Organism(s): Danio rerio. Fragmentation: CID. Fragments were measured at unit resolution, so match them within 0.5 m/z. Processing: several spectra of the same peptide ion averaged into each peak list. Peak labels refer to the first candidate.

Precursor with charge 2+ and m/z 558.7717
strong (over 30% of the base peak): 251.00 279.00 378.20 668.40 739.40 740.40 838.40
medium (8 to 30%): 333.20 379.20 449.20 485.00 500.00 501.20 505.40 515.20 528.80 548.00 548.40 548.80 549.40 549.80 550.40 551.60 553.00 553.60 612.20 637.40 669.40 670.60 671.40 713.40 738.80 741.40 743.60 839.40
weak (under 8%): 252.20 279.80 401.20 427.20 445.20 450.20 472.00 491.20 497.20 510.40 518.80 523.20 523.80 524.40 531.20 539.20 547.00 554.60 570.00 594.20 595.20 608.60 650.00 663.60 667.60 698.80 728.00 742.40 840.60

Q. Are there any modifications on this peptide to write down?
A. Negative.

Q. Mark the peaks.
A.
  505.40 y4
  668.40 y5
  739.40 y6
  838.40 y7
  279.00 b2
  378.20 b3
  449.20 b4
  612.20 b5
  713.40 b6
  594.20 b5-H2O
  251.00 a2
  549.80 parent-H2O++
  379.20 b3 M+1
  450.20 b4 M+1
  669.40 y5 M+1
  740.40 y6 M+1
  839.40 y7 M+1

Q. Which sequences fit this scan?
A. DYVAYTWAK
Conf.: 99%

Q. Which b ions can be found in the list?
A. b2, b3, b4, b5 and b6.

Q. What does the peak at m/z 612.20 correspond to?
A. At m/z 612.20 the ion is b5, which denotes the first 5 residues (DYVAY), charge 1+.